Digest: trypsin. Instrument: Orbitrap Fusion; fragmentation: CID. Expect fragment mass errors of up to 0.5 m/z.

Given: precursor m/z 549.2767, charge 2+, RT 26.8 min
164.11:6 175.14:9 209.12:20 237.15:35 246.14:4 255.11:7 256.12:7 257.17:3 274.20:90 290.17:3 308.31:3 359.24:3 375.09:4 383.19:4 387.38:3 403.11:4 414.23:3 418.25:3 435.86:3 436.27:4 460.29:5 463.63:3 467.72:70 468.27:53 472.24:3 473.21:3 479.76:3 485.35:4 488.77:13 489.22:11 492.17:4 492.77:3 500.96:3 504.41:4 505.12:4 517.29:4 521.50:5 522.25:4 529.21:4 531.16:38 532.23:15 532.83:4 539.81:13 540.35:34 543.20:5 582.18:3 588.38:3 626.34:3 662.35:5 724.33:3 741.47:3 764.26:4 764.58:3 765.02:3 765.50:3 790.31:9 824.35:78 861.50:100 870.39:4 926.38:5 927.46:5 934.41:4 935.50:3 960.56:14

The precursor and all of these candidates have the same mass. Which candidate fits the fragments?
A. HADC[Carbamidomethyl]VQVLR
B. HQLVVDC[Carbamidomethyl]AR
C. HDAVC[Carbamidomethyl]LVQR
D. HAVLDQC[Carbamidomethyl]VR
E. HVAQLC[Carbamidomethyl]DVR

Candidate E.

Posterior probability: 99%
Interpreted peaks: 175.14 y1; 209.12 a2; 237.15 b2; 274.20 y2; 290.17 b3-H2O; 308.31 b3; 418.25 b4-H2O; 436.27 b4; 540.35 prec-H2O++; 662.35 y5; 790.31 y6; 824.35 b7; 861.50 y7; 960.56 y8